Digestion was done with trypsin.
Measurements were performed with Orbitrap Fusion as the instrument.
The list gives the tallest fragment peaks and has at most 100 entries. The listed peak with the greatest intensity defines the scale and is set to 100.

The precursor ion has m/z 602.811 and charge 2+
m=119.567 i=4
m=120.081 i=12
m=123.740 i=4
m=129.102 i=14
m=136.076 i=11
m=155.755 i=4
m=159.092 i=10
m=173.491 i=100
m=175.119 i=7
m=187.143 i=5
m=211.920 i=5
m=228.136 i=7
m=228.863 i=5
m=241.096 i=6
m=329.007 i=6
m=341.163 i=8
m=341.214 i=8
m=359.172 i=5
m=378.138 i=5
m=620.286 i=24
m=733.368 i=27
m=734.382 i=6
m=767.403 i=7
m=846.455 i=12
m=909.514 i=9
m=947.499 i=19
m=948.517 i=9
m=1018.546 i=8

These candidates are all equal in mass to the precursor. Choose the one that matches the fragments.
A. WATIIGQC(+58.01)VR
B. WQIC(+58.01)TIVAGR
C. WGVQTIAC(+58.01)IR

The answer is A, WATIIGQC(+58.01)VR. A count of matched b and y ions gives 7 for A, 2 for B and 3 for C.

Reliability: 99%
Peak annotations:
ion	m/z
y(1)	175.119
y(5)	620.286
y(6)	733.368
y(7)	846.455
y(8)	947.499
y(9)	1018.546
b(3)	359.172
b(3)-H2O	341.163
immonium W	159.092